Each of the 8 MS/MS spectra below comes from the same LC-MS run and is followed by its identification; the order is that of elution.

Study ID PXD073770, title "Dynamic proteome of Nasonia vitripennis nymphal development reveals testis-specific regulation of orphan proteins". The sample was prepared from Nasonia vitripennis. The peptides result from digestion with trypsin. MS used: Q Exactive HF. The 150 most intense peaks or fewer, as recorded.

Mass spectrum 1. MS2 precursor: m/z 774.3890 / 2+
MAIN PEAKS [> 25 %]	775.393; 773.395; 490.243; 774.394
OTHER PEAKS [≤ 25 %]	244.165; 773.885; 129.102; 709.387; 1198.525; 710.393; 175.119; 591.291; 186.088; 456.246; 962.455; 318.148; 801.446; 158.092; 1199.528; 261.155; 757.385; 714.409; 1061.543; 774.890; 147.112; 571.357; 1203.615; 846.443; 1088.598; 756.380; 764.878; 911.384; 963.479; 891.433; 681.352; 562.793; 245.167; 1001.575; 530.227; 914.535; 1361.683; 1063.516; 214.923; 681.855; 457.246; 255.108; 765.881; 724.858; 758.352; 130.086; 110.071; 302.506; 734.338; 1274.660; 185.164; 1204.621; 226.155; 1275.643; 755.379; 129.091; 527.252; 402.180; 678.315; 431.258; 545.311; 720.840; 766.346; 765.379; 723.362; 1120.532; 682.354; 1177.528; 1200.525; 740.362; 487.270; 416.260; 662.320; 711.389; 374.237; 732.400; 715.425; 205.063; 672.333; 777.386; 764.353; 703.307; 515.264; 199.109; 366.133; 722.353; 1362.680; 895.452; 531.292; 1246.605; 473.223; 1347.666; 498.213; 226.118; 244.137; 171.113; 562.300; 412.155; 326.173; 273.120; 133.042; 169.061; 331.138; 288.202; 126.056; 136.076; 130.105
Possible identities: {"NASADSSLSPDQVKK selected as M+1": "confident"}
Fragment annotation: 773.885 (p^2); 129.102 (y1-H2O); 186.088 (b2); 801.446 (y7); 158.092 (a2); 714.409 (y6); 147.112 (y1); 1203.615 (y11); 1088.598 (y10); 764.878 (p-H2O^2); 681.352 (y13^2); 1001.575 (y9); 914.535 (y8); 1361.683 (y13); 681.855 (y13^2+i); 255.108 (b3-H2O); 765.881 (p-H2O^2+2i); 130.086 (y1-NH3); 1274.660 (y12); 1204.621 (y11+i); 765.379 (p-H2O^2+i); 682.354 (y13^2+2i); 672.333 (y13-H2O^2); 1362.680 (y13+i); 273.120 (b3); 169.061 (b2-NH3); 130.105 (y1-H2O+i)

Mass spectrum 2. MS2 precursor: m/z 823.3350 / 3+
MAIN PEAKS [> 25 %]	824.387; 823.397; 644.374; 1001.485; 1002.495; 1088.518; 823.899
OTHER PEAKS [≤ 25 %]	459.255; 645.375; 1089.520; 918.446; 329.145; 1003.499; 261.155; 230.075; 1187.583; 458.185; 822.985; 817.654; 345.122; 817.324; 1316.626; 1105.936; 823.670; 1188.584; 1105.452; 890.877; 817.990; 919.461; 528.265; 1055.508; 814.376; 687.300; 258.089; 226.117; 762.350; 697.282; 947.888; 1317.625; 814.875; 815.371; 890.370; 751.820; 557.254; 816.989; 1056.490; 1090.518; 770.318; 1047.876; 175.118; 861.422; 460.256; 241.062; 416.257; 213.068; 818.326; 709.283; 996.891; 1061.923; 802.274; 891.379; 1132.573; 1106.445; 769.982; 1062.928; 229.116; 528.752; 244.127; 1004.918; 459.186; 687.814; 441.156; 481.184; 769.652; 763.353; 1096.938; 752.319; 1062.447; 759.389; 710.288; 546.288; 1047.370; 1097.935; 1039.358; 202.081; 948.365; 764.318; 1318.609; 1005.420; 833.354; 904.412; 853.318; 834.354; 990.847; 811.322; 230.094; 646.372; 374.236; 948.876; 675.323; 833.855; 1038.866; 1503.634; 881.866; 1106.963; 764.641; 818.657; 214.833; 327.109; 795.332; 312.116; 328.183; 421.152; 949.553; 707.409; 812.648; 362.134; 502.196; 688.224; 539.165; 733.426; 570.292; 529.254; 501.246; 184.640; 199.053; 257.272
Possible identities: {"C[Carbamidomethyl]PSNNDNYEC[Carbamidomethyl]SAHGVC[Carbamidomethyl]NNLNK selected as M+1": "confident"}
Fragment annotation: 918.446 (y8); 261.155 (y2); 817.654 (p-NH3^3+i); 345.122 (b3); 817.324 (p-NH3^3); 1105.452 (y19^2); 890.877 (y15^2+i); 817.990 (p-NH3^3+2i); 528.265 (y9^2); 1055.508 (y9); 687.300 (y12^2); 258.089 (b2); 762.350 (y6); 947.888 (y16^2); 890.370 (y15^2); 751.820 (y13^2); 816.989 (p-H2O^3); 770.318 (y20^3+2i); 1047.876 (b18^2+i); 861.422 (y7); 818.326 (p-NH3^3+3i); 1061.923 (y18^2); 802.274 (b7); 891.379 (y15^2+2i); 769.982 (y20^3+i); 244.127 (y2-NH3); 1004.918 (y17^2); 441.156 (b4-H2O); 769.652 (y20^3); 763.353 (y6+i); 1096.938 (y19-NH3^2); 752.319 (y13^2+i); 1047.370 (b18^2); 1005.420 (y17^2+i); 833.354 (y14^2); 853.318 (b15^2); 834.354 (y14^2+2i); 230.094 (a2); 374.236 (y3); 833.855 (y14^2+i); 1038.866 (b18-NH3^2); 881.866 (y15-NH3^2); 327.109 (b3-H2O); 688.224 (b6)

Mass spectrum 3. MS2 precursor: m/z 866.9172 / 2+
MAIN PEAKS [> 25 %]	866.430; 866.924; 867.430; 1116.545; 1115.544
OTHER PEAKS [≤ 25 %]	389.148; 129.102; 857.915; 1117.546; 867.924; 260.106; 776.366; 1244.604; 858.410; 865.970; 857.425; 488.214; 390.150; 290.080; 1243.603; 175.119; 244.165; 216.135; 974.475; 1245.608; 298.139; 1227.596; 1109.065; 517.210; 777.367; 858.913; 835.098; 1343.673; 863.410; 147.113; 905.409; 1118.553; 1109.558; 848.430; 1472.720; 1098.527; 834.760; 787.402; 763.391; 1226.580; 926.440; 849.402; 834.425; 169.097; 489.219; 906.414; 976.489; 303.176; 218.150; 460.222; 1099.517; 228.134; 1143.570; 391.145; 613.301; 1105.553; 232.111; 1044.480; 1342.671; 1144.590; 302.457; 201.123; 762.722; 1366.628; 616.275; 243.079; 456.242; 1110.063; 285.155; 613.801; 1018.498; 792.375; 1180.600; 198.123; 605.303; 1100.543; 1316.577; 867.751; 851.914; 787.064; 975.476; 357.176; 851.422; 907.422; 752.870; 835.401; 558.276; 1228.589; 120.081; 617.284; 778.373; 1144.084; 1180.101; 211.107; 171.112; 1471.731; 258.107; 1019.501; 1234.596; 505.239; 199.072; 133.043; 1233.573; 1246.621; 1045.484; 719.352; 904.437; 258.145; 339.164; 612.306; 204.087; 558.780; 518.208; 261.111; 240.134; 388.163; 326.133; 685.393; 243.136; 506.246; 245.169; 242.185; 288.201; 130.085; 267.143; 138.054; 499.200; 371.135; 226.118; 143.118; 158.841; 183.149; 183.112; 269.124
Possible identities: {"VC[Carbamidomethyl]EVQPLEGNGSGTQR selected as M+2": "confident"}
Fragment annotation: 1116.545 (y11+i); 1115.544 (y11); 389.148 (b3); 1117.546 (y11+2i); 260.106 (b2); 776.366 (y8); 1244.604 (y12+i); 488.214 (b4); 390.150 (b3+i); 1243.603 (y12); 175.119 (y1); 1245.608 (y12+2i); 517.210 (int(C[Carbamidomethyl]EVQ)); 777.367 (y8+i); 1343.673 (y13+i); 905.409 (y9); 1118.553 (y11+3i); 1098.527 (y11-NH3); 1226.580 (y12-NH3); 489.219 (b4+i); 906.414 (y9+i); 303.176 (y2); 460.222 (a4); 613.301 (y12-H2O^2); 232.111 (a2); 1342.671 (y13); 616.275 (b5); 613.801 (y12-H2O^2+i); 1018.498 (y10); 605.303 (y6); 357.176 (int(EVQ)); 907.422 (y9+2i); 558.276 (y11^2); 617.284 (b5+i); 778.373 (y8+2i); 1471.731 (y14); 1019.501 (y10+i); 133.043 (immonium C(cam)); 1246.621 (y12+3i); 719.352 (y7); 339.164 (int(EVQ-H2O)); 558.780 (y11^2+i); 518.208 (int(C[Carbamidomethyl]EVQ)+i); 261.111 (b2+i); 371.135 (b3-H2O)

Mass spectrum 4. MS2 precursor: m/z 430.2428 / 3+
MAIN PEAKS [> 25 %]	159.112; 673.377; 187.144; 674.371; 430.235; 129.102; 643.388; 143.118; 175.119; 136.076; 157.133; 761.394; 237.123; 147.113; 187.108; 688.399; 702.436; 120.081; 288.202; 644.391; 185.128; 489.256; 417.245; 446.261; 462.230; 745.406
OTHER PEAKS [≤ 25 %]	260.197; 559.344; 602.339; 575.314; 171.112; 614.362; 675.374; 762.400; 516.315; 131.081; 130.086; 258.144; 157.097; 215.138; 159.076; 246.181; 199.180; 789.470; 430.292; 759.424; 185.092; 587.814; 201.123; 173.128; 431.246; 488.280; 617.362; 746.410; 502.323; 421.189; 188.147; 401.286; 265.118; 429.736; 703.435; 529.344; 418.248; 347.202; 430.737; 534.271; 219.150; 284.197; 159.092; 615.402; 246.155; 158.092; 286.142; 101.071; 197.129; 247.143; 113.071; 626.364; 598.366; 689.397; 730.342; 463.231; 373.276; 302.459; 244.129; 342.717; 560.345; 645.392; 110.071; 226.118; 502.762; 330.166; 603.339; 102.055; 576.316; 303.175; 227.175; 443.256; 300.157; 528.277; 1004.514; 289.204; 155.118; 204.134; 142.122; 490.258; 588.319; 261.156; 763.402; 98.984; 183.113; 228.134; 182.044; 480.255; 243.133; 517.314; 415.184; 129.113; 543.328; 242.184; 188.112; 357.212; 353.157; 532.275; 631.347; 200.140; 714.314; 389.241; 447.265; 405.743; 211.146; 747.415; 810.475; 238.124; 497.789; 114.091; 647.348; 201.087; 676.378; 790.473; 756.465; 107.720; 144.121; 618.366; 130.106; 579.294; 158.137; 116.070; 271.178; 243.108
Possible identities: {"LGIDKNILC[Carbamidomethyl]NK selected as M+1": "fairly confident"}
Fragment annotation: 129.102 (y1-H2O); 143.118 (a2); 761.394 (y6); 147.113 (y1); 171.112 (b2); 762.400 (y6+i); 131.081 (y2^2); 130.086 (y1-NH3); 587.814 (y10^2); 421.189 (y3); 534.271 (y4); 284.197 (b3); 244.129 (y2-NH3); 502.762 (y8^2); 1004.514 (y8); 588.319 (y10^2+i); 261.156 (y2); 763.402 (y6+2i); 647.348 (y5); 144.121 (a2+i); 130.106 (y1-H2O+i); 579.294 (y10-NH3^2)

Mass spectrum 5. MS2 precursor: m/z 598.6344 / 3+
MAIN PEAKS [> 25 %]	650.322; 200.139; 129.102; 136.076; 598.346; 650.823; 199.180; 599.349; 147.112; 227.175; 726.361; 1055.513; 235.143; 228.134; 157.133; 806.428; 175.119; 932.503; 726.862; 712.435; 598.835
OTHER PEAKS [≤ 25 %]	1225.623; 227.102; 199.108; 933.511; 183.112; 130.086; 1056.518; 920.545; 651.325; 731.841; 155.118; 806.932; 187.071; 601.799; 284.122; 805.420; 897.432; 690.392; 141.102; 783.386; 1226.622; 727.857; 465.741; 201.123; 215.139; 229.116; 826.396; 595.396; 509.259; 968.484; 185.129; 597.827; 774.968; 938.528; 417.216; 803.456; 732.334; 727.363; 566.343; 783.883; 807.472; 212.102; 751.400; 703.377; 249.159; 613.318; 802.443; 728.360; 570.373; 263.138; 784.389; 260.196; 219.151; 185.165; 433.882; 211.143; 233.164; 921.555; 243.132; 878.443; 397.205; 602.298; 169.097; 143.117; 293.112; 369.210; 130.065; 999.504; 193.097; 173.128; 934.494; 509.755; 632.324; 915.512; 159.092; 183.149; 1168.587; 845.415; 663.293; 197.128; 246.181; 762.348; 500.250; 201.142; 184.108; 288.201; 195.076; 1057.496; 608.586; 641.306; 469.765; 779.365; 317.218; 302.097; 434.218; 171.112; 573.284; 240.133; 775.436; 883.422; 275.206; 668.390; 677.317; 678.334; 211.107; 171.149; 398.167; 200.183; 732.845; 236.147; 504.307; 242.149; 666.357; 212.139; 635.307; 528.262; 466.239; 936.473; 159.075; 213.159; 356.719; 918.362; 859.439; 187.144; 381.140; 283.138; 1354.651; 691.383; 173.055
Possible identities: {"NINPEGISYDWTQKK selected as M+1": "confident"}
Fragment annotation: 200.139 (a2); 129.102 (y1-H2O); 136.076 (immonium Y); 147.112 (y1); 726.361 (y12^2); 1055.513 (y8); 228.134 (b2); 806.428 (y6+i); 726.862 (y12^2+i); 1225.623 (y10); 130.086 (y1-NH3); 1056.518 (y8+i); 284.122 (int(PEG)); 805.420 (y6); 690.392 (y5); 783.386 (y13^2); 1226.622 (y10+i); 968.484 (y7); 727.363 (y12^2+2i); 783.883 (y13^2+i); 613.318 (y10^2); 784.389 (y13^2+2i); 397.205 (int(PEGI)); 159.092 (immonium W); 1168.587 (y9); 201.142 (a2+i); 275.206 (y2); 211.107 (b2-NH3); 398.167 (int(NPEG)); 504.307 (y4); 528.262 (y8^2); 1354.651 (y11)

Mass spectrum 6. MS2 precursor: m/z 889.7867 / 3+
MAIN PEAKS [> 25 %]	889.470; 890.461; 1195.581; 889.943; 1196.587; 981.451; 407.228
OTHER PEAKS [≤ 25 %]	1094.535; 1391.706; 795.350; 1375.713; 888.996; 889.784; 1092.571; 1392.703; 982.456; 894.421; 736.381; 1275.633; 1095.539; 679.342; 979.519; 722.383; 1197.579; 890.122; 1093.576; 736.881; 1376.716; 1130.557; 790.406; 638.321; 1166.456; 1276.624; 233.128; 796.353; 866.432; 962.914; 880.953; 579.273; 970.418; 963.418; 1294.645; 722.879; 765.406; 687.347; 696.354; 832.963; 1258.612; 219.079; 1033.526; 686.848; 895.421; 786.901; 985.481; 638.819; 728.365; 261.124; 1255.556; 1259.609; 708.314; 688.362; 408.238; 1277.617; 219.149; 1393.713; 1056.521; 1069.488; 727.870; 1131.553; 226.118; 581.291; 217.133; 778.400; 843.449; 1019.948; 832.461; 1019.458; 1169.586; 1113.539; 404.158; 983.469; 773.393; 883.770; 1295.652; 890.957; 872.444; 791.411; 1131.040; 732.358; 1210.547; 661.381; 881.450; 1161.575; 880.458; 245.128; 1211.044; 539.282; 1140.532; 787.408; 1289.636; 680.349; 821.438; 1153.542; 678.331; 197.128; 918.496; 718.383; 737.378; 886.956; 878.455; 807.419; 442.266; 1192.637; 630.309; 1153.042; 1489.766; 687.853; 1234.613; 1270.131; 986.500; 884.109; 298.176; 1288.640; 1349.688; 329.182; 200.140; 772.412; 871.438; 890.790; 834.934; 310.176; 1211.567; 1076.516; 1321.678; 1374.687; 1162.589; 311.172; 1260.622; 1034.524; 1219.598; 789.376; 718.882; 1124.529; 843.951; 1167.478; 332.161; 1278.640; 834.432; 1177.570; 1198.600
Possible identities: {"KAELNSFKDQNPVTLSVSEGDPYK selected as M+1": "confident"}
Fragment annotation: 1195.581 (y11); 1196.587 (y11+i); 981.451 (y9); 407.228 (y3); 1094.535 (y10); 1391.706 (y13); 795.350 (y7); 1392.703 (y13+i); 982.456 (y9+i); 894.421 (y8); 736.381 (b13^2); 1275.633 (b11); 1095.539 (y10+i); 736.881 (b13^2+i); 1130.557 (b21^2); 790.406 (b7); 638.321 (b11^2); 233.128 (int(PY-CO)); 796.353 (y7+i); 579.273 (y5); 1294.645 (y12); 687.347 (y13-H2O^2); 696.354 (y13^2); 1258.612 (b11-NH3); 1033.526 (b9); 686.848 (b12^2); 895.421 (y8+i); 786.901 (b14^2); 638.819 (b11^2+i); 261.124 (int(PY)); 1259.609 (b11-NH3+i); 708.314 (y6); 1393.713 (y13+2i); 727.870 (b13-NH3^2); 581.291 (b10^2); 778.400 (b14-NH3^2); 843.449 (b15^2); 1169.586 (y21^2); 773.393 (b7-NH3); 1295.652 (y12+i); 791.411 (b7+i); 1161.575 (b10); 539.282 (b5-NH3); 787.408 (b14^2+i); 678.331 (b12-NH3^2); 197.128 (int(PV)); 918.496 (b8); 737.378 (b13^2+2i); 886.956 (b16^2); 878.455 (b16-NH3^2); 442.266 (b4); 687.853 (y13-H2O^2+i); 298.176 (int(PVT)); 329.182 (b3); 200.140 (b2); 834.934 (b15-H2O^2+i); 310.176 (y2); 1076.516 (y10-H2O); 1374.687 (y13-NH3); 311.172 (b3-H2O); 1260.622 (b11-NH3+2i); 1034.524 (b9+i); 843.951 (b15^2+i); 834.432 (b15-H2O^2); 1177.570 (y11-H2O)

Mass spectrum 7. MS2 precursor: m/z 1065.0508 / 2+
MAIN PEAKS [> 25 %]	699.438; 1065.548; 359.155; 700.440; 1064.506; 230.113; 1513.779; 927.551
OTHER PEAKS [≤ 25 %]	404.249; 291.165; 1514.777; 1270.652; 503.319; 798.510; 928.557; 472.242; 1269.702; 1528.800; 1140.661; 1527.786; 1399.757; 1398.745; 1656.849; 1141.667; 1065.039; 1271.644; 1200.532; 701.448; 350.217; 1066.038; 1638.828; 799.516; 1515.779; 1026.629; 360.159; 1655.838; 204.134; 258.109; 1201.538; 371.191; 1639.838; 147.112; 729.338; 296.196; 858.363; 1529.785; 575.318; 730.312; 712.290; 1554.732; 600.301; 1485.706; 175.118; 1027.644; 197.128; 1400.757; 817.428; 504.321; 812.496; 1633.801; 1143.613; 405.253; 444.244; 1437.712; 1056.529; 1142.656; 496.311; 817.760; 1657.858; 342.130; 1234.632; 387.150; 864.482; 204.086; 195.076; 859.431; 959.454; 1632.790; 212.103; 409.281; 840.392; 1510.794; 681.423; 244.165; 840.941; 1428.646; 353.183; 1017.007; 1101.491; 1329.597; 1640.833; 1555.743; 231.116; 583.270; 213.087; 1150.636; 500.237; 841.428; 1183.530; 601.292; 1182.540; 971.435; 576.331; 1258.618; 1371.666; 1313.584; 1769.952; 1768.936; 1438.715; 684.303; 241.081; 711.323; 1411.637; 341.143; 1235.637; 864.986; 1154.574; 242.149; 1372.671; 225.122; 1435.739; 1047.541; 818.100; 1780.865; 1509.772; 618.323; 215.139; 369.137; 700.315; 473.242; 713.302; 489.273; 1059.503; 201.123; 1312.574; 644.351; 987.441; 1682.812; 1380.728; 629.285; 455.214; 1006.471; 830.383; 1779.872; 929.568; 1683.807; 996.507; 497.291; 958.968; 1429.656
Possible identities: {"TQEIQEEENVEVPVVLSGK selected as M+2": "confident"}
Fragment annotation: 699.438 (y7); 359.155 (b3); 700.440 (y7+i); 230.113 (b2); 927.551 (y9); 404.249 (y4); 291.165 (y3); 503.319 (y5); 798.510 (y8); 928.557 (y9+i); 472.242 (b4); 1269.702 (y12); 1528.800 (y14+i); 1140.661 (y11); 1527.786 (y14); 1399.757 (y13+i); 1398.745 (y13); 1656.849 (y15+i); 1141.667 (y11+i); 1200.532 (b10); 701.448 (y7+2i); 1638.828 (y15-NH3); 799.516 (y8+i); 1026.629 (y10); 360.159 (b3+i); 1655.838 (y15); 204.134 (y2); 258.109 (int(QE)); 1201.538 (b10+i); 371.191 (int(QEI)); 1639.838 (y15-NH3+i); 147.112 (y1); 729.338 (b6); 296.196 (int(VPV)); 600.301 (b5); 197.128 (int(VP)); 1400.757 (y13+2i); 504.321 (y5+i); 405.253 (y4+i); 444.244 (a4); 496.311 (int(PVVLS)); 1657.858 (y15+2i); 342.130 (b3-NH3); 387.150 (int(QEE)); 212.103 (b2-H2O); 409.281 (int(PVVL)); 681.423 (y7-H2O); 1428.646 (b12); 353.183 (int(QEI-H2O)); 1640.833 (y15-NH3+2i); 231.116 (b2+i); 583.270 (b5-NH3); 213.087 (b2-NH3); 500.237 (int(EIQE)); 1769.952 (y16+i); 1768.936 (y16); 711.323 (b6-H2O); 341.143 (b3-H2O); 242.149 (int(IQ)); 1509.772 (y14-H2O); 369.137 (int(QEE-H2O)); 473.242 (b4+i); 201.123 (int(LS)); 1380.728 (y13-H2O); 455.214 (b4-NH3); 929.568 (y9+2i); 1429.656 (b12+i)

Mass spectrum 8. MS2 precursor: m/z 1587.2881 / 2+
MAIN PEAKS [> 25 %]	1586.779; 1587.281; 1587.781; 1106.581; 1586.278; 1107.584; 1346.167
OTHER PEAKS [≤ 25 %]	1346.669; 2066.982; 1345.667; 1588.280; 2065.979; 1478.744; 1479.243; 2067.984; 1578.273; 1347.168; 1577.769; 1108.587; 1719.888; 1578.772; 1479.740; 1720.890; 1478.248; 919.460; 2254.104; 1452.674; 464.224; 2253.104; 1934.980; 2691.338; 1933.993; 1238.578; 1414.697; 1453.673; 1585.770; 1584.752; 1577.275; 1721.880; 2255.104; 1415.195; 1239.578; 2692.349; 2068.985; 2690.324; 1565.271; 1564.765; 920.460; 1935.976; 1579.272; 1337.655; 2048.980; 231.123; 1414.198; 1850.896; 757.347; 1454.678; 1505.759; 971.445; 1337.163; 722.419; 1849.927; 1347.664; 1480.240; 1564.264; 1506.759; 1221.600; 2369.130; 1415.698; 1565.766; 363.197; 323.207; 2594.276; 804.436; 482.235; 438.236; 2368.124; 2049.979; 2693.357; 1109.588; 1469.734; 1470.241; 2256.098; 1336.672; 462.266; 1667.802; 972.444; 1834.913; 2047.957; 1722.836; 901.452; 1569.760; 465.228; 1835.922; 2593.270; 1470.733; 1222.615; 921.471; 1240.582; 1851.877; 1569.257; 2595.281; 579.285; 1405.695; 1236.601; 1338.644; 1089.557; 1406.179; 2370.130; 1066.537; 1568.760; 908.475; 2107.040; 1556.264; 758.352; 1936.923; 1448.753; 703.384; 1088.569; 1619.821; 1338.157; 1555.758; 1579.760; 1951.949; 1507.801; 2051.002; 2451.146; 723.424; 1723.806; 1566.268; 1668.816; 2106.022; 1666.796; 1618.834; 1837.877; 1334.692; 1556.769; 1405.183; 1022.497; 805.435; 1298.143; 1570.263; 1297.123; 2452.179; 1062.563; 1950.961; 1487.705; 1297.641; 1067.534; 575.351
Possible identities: {"TDKHPPKDFGDVDTLGNLDPTGEFIVSTR selected as M+2": "confident"}
Fragment annotation: 1586.779 (p^2+i); 1587.281 (p^2+2i); 1587.781 (p^2+3i); 1106.581 (y10); 1586.278 (p^2); 1107.584 (y10+i); 1346.167 (y25^2+i); 1346.669 (y25^2+2i); 2066.982 (b19+i); 1345.667 (y25^2); 2065.979 (b19); 1478.744 (y27^2+i); 1479.243 (y27^2+2i); 2067.984 (b19+2i); 1578.273 (p-NH3^2+i); 1347.168 (y25^2+3i); 1577.769 (p-NH3^2); 1108.587 (y10+2i); 1719.888 (y16); 1578.772 (p-NH3^2+2i); 1479.740 (y27^2+3i); 1720.890 (y16+i); 1478.248 (y27^2); 919.460 (b8); 2254.104 (y21+i); 1452.674 (b13); 464.224 (b4-H2O); 2253.104 (y21); 1934.980 (y18+i); 2691.338 (y25+i); 1933.993 (y18); 1238.578 (b11); 1414.697 (y26^2+i); 1453.673 (b13+i); 1577.275 (p-H2O^2); 1721.880 (y16+2i); 2255.104 (y21+2i); 1415.195 (y26^2+2i); 1239.578 (b11+i); 2692.349 (y25+2i); 2068.985 (b19+3i); 2690.324 (y25); 920.460 (b8+i); 1935.976 (y18+2i); 1579.272 (p-NH3^2+3i); 1337.655 (y25-H2O^2+2i); 1414.198 (y26^2); 1454.678 (b13+2i); 1505.759 (y14); 1337.163 (y25-H2O^2+i); 722.419 (y6); 1506.759 (y14+i); 1221.600 (y11); 2369.130 (y22+i); 1415.698 (y26^2+3i); 363.197 (y3); 323.207 (int(PPK)); 2594.276 (y24+i); 804.436 (b7); 482.235 (b4); 438.236 (int(PPKD)); 2368.124 (y22); 2693.357 (y25+3i); 1109.588 (y10+3i); 1469.734 (y27-NH3^2); 1470.241 (y27-NH3^2+i); 2256.098 (y21+3i); 1336.672 (y25-H2O^2); 462.266 (y4); 1667.802 (b15+i); 1834.913 (y17); 2047.957 (b19-H2O); 901.452 (b8-H2O); 465.228 (b4-H2O+i); 1835.922 (y17+i); 2593.270 (y24); 1470.733 (y27-NH3^2+2i); 921.471 (b8+2i); 1240.582 (b11+2i); 2595.281 (y24+2i); 579.285 (b5); 1405.695 (b26^2+i); 1089.557 (y10-NH3); 2370.130 (y22+2i); 1066.537 (b9); 908.475 (y8); 2107.040 (y20+i); 1088.569 (y10-H2O); 1338.157 (y25-H2O^2+3i); 1951.949 (b18+i); 723.424 (y6+i); 1668.816 (b15+2i); 2106.022 (y20); 1666.796 (b15); 1618.834 (y15); 1837.877 (b17); 1334.692 (y12); 1405.183 (b26^2); 805.435 (b7+i); 1950.961 (b18); 1067.534 (b9+i); 575.351 (y5)